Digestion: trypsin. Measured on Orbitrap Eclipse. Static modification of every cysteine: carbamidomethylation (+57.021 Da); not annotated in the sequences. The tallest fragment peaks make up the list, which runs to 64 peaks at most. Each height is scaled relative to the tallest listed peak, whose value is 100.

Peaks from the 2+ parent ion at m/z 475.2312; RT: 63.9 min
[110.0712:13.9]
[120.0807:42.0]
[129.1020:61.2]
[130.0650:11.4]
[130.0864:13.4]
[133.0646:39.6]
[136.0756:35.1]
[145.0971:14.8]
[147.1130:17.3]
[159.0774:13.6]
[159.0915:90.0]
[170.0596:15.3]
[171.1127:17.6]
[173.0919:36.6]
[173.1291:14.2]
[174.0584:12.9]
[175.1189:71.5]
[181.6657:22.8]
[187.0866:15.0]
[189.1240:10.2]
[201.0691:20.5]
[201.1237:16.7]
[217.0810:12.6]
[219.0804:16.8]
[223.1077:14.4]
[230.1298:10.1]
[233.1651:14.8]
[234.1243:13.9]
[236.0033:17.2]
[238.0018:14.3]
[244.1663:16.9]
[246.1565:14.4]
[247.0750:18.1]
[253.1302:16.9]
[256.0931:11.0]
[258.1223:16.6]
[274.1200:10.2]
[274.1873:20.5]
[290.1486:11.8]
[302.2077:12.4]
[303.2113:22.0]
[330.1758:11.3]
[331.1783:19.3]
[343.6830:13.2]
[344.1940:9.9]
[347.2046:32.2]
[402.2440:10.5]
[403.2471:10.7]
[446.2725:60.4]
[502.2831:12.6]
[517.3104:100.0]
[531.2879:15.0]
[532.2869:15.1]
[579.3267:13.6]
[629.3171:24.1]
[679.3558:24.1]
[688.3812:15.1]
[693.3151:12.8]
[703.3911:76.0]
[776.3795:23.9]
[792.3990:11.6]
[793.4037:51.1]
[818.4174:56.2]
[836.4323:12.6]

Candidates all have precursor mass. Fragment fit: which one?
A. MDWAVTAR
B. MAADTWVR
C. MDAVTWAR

The answer is MDWAVTAR, option A.

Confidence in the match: 0.99
Fragment ions: y(5) = 517.31, immonium W = 159.09, y(6) = 703.39, y(1) = 175.12, y(4) = 446.27, y(7) = 818.42, y(3) = 347.20, b(2) = 247.08, a(2) = 219.08, y(2) = 246.16, y(6)-17^2 = 343.68, y(3)-17 = 330.18